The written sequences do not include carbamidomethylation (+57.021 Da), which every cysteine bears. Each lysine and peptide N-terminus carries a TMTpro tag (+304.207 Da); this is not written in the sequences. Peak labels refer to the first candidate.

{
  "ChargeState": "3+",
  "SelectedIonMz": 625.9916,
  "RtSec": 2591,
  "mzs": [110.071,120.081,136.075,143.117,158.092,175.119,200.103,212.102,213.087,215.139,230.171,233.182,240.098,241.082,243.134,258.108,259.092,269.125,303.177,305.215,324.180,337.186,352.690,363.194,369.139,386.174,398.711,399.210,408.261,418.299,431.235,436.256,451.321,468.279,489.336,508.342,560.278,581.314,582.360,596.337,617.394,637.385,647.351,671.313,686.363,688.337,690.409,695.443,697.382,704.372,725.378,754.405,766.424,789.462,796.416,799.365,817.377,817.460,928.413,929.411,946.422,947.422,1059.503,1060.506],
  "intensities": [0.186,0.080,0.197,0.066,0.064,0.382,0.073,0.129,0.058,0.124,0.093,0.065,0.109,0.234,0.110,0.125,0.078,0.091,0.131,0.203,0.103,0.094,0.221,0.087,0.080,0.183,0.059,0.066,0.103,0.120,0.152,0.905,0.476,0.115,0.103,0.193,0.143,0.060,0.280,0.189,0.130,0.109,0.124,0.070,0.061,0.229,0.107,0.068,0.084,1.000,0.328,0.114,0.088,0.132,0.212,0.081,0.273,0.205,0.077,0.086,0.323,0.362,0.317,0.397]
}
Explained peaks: 175.12 y1, 303.18 y2, 431.24 y3, 560.28 y4, 688.34 y5, 817.38 y6, 946.42 y7, 1059.50 y8, 436.26 b1, 647.35 b3, 704.37 b4, 817.46 b5, 158.09 y1-17, 671.31 y5-17, 799.37 y6-18, 928.41 y7-18, 686.36 b4-18, 408.26 a1, 789.46 a5, 212.10 int. PN, 215.14 int. LE-28, 240.10 int. EQ-18, 241.08 int. EE-18, 243.13 int. LE, 258.11 int. EQ, 259.09 int. EE, 269.13 int. PNG, 305.22 cleaved tag, 929.41 y7-18+i, 947.42 y7+i, 1060.51 y8+i
Interpretation: MPNGILEEQEQQR
Probability correct: 99%
Formula: C72[13C]7H131N21[15N]2O27S; Precursor mass error: +2.6 ppm; Share of listed intensity explained: 60%; Cleavages seen: 11 of 12; Protein match: Receptor-type tyrosine-protein phosphatase epsilon (PTPRE, P23469); Location: 86-98; Organism: Homo sapiens; Stretches of unproven order: P2-N3

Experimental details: Species sampled: Homo sapiens. Sample conditions: material: cells. Enzyme: trypsin. Fragmentation by HCD.